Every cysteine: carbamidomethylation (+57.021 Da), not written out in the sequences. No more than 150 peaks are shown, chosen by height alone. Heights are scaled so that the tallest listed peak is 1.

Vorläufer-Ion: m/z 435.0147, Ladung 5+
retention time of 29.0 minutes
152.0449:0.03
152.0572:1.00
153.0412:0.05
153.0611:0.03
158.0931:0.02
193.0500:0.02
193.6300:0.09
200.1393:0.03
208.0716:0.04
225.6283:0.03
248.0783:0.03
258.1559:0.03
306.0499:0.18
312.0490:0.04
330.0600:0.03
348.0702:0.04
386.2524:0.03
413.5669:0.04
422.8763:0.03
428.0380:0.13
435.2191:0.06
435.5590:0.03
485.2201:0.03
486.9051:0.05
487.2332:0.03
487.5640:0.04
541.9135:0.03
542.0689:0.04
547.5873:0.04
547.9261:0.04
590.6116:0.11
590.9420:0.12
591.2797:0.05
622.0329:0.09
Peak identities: 225.6283: y3++, 486.9051: y11+++, 200.1393: b2, 386.2524: y3-CH4SO, 193.6300: y3-CH4SO++
What it could be:
1) AKNAQEAHECIRPTDM(ox)RK, tentative

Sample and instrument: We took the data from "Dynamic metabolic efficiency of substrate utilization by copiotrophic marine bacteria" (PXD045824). Organisms in this study: Alteromonas macleodii and Ruegeria pomeroyi DSS-3. Experimental condition: strain: DSS-3; material: cells; medium: glucose + acetate. Proteolytic enzyme: trypsin. Recorded on Orbitrap Fusion.